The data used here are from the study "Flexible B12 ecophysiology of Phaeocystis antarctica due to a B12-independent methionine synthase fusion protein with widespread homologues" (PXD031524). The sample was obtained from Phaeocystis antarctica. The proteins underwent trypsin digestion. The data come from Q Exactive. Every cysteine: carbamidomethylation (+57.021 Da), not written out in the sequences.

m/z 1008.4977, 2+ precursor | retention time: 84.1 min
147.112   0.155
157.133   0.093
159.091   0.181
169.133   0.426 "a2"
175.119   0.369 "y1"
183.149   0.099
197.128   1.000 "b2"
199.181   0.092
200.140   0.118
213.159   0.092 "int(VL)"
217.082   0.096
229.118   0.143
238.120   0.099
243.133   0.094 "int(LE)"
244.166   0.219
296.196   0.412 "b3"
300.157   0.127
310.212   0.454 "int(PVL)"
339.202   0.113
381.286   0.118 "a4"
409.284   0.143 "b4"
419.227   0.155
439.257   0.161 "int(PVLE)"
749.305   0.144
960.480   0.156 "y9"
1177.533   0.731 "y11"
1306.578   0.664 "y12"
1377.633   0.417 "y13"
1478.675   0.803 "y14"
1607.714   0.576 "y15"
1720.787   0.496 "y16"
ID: VPVLETAEGCICEAGAIAR (confidence 99%)
Matched intensity: 79%
Bond coverage: 9 of 18
Source protein: Elongation factor 1-gamma (PANT1444_LOCUS3421, A0A7S0E794)